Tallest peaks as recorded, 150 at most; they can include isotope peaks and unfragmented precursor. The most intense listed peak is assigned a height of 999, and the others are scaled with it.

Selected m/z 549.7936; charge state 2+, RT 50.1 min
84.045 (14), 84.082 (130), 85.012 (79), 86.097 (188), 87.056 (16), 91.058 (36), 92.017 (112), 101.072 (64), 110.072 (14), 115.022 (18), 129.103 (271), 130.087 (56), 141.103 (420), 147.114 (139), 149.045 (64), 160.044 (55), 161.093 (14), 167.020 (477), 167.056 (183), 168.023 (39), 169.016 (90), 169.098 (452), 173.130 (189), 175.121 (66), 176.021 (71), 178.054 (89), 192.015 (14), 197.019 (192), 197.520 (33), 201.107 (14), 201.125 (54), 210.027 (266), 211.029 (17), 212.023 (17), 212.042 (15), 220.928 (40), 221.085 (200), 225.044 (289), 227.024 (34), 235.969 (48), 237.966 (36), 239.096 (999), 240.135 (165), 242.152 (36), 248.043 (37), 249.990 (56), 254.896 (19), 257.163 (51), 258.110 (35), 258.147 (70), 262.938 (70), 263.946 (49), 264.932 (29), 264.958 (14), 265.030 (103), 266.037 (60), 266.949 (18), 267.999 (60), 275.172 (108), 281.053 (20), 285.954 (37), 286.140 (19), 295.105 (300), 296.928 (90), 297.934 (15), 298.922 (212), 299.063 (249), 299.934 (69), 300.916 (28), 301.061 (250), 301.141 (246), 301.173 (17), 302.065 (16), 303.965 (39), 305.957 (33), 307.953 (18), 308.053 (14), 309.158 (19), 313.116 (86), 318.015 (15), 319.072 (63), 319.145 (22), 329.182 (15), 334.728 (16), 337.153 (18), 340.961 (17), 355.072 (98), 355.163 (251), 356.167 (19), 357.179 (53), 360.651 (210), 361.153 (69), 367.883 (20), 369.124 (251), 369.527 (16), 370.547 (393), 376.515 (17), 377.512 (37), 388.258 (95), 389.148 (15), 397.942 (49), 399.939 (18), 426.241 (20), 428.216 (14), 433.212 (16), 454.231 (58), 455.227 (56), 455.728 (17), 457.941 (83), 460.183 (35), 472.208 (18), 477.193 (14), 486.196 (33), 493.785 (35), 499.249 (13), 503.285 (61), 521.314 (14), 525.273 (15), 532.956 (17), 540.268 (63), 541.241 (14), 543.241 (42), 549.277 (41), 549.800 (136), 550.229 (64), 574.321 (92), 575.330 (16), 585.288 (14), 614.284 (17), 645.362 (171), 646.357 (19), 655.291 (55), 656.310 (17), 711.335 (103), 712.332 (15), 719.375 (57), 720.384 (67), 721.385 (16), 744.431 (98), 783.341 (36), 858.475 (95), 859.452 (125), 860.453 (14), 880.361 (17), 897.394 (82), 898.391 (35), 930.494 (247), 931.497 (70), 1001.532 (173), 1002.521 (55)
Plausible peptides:
#1 PAADVAADIQK - confident
Mods: none | Molecular formula: C47H79N13O17 | Monoisotopic mass: 1097.5717 Da | Mass error: +0.9 ppm | Share of listed intensity explained: 32% | Backbone bonds with an ion: 10 of 10 | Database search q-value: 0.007 | Stretches of unproven order: none
Peak assignments: 84.045: Q-NH3 immonium, 84.082: K-NH3 immonium, 86.097: L/I immonium, 101.072: Q immonium, 129.103: y1-H2O, 130.087: y1-NH3, 141.103: a2, 147.114: y1, 169.098: b2, 240.135: b3, 242.152: int VAA, 257.163: y2-H2O, 258.110: int AAD, 258.147: y2-NH3, 275.172: y2, 286.140: int ADV, 337.153: b4-H2O, 355.163: b4, 356.167: b4 iso1, 357.179: int DIQ, 388.258: y3, 428.216: int ADIQ, 454.231: b5, 503.285: y4, 525.273: b6, 549.800: parent++, 574.321: y5, 575.330: y5 iso1, 645.362: y6, 711.335: b8, 712.332: b8 iso1, 744.431: y7, 859.452: y8, 860.453: y8 iso1, 930.494: y9, 931.497: y9 iso1, 1001.532: y10

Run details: Digestion: trypsin. Instrument of acquisition: Q Exactive.